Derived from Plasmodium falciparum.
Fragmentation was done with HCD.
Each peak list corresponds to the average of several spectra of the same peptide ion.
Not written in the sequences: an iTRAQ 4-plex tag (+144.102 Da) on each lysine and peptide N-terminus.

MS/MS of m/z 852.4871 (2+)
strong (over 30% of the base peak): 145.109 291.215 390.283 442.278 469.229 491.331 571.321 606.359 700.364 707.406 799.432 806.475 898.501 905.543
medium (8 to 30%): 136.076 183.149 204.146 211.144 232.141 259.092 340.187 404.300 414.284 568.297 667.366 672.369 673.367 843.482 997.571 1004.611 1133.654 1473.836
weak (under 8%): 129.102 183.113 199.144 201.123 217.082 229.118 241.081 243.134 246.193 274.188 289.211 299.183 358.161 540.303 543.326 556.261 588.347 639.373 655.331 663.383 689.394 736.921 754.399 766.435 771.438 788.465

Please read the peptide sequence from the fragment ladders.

The precursor ion at m/z 852.4871 carries charge 2+, so its neutral mass is 1702.960 Da.

The y ladder begins at 19.018 (water plus a proton) and is read from the C-terminus:
y1 291.215: +272.197 = K(+144.10)
y2 390.283: +99.068 = V
y3 491.331: +101.048 = T
y4 606.359: +115.028 = D
y5 707.406: +101.047 = T
y6 806.475: +99.069 = V
y7 905.543: +99.068 = V
y8 1004.611: +99.068 = V
y9 1133.654: +129.043 = E
Taking the last y ion from MH+ leaves 570.31 = a stretch of undetermined residues

b ions: N-terminus first, starting mass one proton (1.007):
b1 232.141: +231.134 = S with the terminal +144.10
b3 442.278: +210.137 = a gap, perhaps L/I + P
b4 571.321: +129.043 = E
b5 700.364: +129.043 = E
b6 799.432: +99.068 = V
b7 898.501: +99.069 = V
b8 997.571: +99.070 = V

Combined: S(210.137 Da)EEVVVTDTVK. These steps give only the mass of each gap.

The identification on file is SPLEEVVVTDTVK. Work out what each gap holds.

Gap 210.137 -> PL (210.137)
Peptide mass: 1702.960 Da (calculated).

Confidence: confident
Labelled peaks: 145.109 (intact tag) | 183.113 (internal VT-H2O) | 183.149 (internal PL-CO) | 199.144 (internal VV) | 201.123 (internal VT) | 204.146 (a1) | 211.144 (internal PL) | 217.082 (internal TD) | 229.118 (internal EV) | 232.141 (b1) | 241.081 (internal EE-H2O) | 243.134 (internal LE) | 259.092 (internal EE) | 274.188 (y1-NH3) | 291.215 (y1) | 340.187 (internal PLE) | 358.161 (internal EEV) | 390.283 (y2) | 414.284 (a3) | 442.278 (b3) | 469.229 (internal PLEE) | 491.331 (y3) | 543.326 (a4) | 568.297 (internal PLEEV) | 571.321 (b4) | 588.347 (y4-H2O) | 606.359 (y4) | 667.366 (internal PLEEVV) | 672.369 (a5) | 689.394 (y5-H2O) | 700.364 (b5) | 707.406 (y5) | 736.921 (y12++) | 771.438 (a6) | 788.465 (y6-H2O) | 799.432 (b6) | 806.475 (y6) | 843.482 (parent-H2O++) | 898.501 (b7) | 905.543 (y7) | 997.571 (b8) | 1004.611 (y8) | 1133.654 (y9)